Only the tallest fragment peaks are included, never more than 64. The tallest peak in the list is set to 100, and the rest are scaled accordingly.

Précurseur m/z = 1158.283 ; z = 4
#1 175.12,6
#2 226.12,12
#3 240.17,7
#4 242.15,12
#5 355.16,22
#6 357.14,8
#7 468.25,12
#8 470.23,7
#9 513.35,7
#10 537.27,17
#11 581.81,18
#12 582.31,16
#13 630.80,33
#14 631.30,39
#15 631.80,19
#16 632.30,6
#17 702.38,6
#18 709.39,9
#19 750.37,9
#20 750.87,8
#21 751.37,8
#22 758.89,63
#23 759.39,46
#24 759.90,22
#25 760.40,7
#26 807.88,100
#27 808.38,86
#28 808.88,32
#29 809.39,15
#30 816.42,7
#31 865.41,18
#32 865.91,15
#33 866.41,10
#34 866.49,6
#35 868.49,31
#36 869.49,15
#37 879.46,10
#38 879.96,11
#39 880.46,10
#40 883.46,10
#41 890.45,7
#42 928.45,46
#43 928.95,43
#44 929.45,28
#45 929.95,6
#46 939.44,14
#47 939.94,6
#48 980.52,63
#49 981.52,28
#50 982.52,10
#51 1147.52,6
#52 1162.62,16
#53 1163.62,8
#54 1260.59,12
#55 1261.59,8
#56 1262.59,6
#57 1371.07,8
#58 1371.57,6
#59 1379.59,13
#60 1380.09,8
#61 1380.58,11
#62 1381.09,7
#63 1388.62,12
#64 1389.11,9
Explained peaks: no assignments
Possible peptides: unidentified

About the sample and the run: The sample: run type: standard; material: synthetic phosphopeptide library; library pool: 4. Fragment m/z values are accurate only to about 0.5. Origin: chemical peptide synthesis.